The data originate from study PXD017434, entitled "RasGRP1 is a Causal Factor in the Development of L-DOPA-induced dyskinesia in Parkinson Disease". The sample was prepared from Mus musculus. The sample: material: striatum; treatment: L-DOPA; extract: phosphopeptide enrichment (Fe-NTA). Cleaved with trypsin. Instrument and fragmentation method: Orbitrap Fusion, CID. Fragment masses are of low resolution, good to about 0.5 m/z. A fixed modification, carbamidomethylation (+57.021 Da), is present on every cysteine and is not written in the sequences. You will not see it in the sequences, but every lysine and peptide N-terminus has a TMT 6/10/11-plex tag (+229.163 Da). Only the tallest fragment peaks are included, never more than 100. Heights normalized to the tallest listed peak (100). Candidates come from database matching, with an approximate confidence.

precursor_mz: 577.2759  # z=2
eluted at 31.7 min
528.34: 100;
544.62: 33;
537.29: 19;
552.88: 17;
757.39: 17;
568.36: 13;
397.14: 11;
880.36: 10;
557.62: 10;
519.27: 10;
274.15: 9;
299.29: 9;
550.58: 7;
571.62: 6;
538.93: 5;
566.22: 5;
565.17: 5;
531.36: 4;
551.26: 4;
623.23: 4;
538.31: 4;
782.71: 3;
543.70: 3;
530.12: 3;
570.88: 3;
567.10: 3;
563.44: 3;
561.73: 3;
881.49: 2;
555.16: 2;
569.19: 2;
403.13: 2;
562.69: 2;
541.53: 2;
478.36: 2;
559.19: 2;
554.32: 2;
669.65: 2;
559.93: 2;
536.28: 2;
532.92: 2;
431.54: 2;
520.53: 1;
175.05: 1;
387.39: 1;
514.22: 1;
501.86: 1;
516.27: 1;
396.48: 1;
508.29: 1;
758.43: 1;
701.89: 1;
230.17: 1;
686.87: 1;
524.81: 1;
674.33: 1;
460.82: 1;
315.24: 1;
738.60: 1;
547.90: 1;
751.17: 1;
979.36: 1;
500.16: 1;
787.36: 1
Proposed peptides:
1) S(ph)PEQEVR (confidence 0.99)
Elemental formula: C42[13C]4H78N12[15N]O19P
Calculated mass: 1152.5379 Da
Mass error: -0.6 ppm
Share of listed intensity explained: 46%
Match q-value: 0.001
Source protein: Microtubule-associated protein 1A (Map1a, Q9QYR6)
Protein's organism: Mus musculus
Neutral mass: 1152.537 Da
Residues whose order the peaks leave open: P2-E3, V6-R7
Ion assignments: 274.15 y2+, 403.13 y3+, 531.36 y4+, 757.39 y6+, 397.14 b1+, 623.23 b3+, 880.36 b5+, 528.34 prec-H3PO4++, 568.36 prec-H2O++, 758.43 y6+ isotope